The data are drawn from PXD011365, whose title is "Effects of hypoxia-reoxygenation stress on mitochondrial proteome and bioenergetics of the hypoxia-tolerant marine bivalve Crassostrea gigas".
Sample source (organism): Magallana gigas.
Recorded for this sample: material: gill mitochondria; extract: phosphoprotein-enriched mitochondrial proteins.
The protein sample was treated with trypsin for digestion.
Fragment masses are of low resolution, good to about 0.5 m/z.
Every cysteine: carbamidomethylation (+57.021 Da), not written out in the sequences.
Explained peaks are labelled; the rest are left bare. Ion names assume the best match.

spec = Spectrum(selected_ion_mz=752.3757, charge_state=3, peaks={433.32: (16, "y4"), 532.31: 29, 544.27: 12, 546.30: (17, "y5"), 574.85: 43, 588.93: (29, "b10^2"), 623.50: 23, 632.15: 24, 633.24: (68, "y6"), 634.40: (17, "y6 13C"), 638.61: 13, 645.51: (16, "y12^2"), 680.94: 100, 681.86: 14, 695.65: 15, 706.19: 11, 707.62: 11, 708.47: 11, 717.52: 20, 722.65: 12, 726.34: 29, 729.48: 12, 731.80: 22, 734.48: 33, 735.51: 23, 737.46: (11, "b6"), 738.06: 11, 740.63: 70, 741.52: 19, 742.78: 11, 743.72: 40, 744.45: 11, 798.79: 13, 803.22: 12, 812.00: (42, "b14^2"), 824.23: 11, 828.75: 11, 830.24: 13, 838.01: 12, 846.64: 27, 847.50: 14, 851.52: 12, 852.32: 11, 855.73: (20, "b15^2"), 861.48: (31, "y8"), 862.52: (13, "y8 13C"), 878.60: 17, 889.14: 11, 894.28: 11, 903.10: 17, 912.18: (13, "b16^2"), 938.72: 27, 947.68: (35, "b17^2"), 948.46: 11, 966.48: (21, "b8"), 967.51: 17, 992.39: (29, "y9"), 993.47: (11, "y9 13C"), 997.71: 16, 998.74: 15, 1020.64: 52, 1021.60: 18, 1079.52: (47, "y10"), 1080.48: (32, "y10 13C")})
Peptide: LVLNHCDNPLSMDISIATNK (99%)
PTMs: only the fixed ones | Formula: C95H159N27O32S2 | Theoretical neutral mass: 2254.1086 Da | Explained intensity: 33% | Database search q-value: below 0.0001 | Observed mass: 2254.105 Da | Order not fixed by the main ion series: L1-C6, D7-N8, P9-L10, D13-I14, T18-K20